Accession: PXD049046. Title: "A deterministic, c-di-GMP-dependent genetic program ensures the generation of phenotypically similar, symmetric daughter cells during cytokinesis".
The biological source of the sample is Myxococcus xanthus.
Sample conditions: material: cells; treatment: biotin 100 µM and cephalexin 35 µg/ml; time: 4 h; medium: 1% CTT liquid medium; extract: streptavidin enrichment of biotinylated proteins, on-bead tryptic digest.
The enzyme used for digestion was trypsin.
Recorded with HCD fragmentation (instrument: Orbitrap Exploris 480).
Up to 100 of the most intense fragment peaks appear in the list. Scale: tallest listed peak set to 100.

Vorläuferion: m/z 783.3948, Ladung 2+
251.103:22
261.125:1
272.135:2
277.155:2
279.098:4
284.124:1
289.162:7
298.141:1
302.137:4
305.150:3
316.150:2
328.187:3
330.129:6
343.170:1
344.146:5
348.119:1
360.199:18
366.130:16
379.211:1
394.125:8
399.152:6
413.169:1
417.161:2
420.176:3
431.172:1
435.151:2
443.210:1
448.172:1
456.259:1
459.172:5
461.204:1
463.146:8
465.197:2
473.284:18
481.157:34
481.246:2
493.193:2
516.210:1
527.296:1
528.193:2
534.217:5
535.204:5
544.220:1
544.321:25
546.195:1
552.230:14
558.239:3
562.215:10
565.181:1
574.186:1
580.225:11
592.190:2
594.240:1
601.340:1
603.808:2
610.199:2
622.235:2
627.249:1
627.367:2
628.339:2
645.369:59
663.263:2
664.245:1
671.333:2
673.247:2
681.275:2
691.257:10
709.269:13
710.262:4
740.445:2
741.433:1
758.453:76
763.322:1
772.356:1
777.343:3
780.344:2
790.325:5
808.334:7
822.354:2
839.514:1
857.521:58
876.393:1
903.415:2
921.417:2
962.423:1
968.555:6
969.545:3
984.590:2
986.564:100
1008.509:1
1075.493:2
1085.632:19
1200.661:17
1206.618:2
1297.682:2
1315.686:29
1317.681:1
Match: SYDDVEVLTALANR
Estimated confidence: near certain
Could also be: none in contention
Modified residues: none | Calculated mass: 1564.7733 Da | Mass error: +1.1 ppm | Share of listed intensity explained: 87% | Bonds covered: 11 of 13 | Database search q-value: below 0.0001 | Precursor neutral mass: 1564.775 Da | Order not fixed by the main ion series: S1-Y2, N13-R14
Assignments:
289.16  y2
360.20  y3
473.28  y4
544.32  y5
645.37  y6
758.45  y7
857.52  y8
986.56  y9
1085.63  y10
1200.66  y11
1315.69  y12
251.10  b2
366.13  b3
481.16  b4
580.23  b5
709.27  b6
808.33  b7
921.42  b8
272.14  y2-NH3
343.17  y3-NH3
456.26  y4-NH3
527.30  y5-NH3
628.34  y6-NH3
740.45  y7-H2O
741.43  y7-NH3
839.51  y8-H2O
968.56  y9-H2O
969.55  y9-NH3
1297.68  y12-H2O
348.12  b3-H2O
463.15  b4-H2O
562.22  b5-H2O
691.26  b6-H2O
790.33  b7-H2O
903.42  b8-H2O
1075.49  b10-H2O
552.23  a5
681.28  a6
780.34  a7
279.10  internal-YD
328.19  internal-VEV
330.13  internal-DDV
344.15  internal-DVE
394.13  internal-YDD
459.17  internal-DDVE
493.19  internal-YDDV